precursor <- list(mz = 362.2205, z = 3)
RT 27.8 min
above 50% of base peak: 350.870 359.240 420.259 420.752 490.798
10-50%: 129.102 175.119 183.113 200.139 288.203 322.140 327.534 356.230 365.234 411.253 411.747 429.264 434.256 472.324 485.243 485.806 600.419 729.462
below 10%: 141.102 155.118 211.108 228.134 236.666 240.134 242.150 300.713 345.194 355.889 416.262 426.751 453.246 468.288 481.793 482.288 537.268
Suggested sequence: NLQEKLALR (confident, 99%)
Modified residues: none
Formula: C47H85N15O14
Share of listed intensity explained: 59%
Precursor neutral mass: 1083.640 Da
Stretches of unproven order: none
Annotated peaks: y(7)-NH3++ (420.752), y(3) (359.240), y(7)-H2O++ (420.259), y(4) (472.324), y(8)++ (485.806), a(2) (200.139), y(2) (288.203), y(6)-H2O++ (356.230), y(1) (175.119), y(7)++ (429.264), y(6)++ (365.234), y(5) (600.419), y(6) (729.462), y(5)++ (300.713), b(2)-NH3 (211.108), b(2) (228.134), internal LQ (242.150), y(4)++ (236.666)

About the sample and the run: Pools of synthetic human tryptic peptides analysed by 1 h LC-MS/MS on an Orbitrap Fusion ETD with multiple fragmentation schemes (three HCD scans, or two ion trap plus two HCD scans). Recorded for this sample: run type: standard. Which fragmentation method? HCD. Sample: chemically synthesised peptides.